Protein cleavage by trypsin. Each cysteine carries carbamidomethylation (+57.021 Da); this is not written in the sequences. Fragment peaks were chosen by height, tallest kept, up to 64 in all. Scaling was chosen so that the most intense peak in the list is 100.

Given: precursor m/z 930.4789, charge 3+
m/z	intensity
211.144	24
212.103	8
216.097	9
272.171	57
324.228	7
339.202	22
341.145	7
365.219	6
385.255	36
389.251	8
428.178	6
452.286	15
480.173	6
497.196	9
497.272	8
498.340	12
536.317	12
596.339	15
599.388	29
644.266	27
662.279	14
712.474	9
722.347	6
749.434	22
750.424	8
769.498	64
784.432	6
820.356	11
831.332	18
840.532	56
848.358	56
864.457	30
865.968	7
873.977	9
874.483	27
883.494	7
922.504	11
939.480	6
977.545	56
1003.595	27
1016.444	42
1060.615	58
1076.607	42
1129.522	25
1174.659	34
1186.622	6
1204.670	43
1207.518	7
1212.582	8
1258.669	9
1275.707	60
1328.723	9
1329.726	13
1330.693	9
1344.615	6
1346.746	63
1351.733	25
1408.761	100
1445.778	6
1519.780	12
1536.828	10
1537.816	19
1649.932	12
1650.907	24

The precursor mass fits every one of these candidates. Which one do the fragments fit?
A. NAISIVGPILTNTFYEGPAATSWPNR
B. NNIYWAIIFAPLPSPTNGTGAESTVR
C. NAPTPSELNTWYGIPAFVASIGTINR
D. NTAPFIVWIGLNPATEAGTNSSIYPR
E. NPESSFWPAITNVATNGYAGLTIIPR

The peptide is NPESSFWPAITNVATNGYAGLTIIPR (E).

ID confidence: 99%
Marked peaks: 272.171 (y(2)) | 385.255 (y(3)) | 498.340 (y(4)) | 599.388 (y(5)) | 712.474 (y(6)) | 769.498 (y(7)) | 840.532 (y(8)) | 1003.595 (y(9)) | 1060.615 (y(10)) | 1174.659 (y(11)) | 1275.707 (y(12)) | 1346.746 (y(13)) | 212.103 (b(2)) | 341.145 (b(3)) | 428.178 (b(4)) | 662.279 (b(6)) | 848.358 (b(7)) | 1016.444 (b(9)) | 1129.522 (b(10)) | 1344.615 (b(12)) | 1258.669 (y(12)-NH3) | 1328.723 (y(13)-H2O) | 1329.726 (y(13)-NH3) | 497.196 (b(5)-H2O) | 644.266 (b(6)-H2O) | 831.332 (b(7)-NH3) | 211.144 (int IP) | 216.097 (int TN) | 324.228 (int IIP) | 497.272 (int PAITN) | 596.339 (int PAITNV)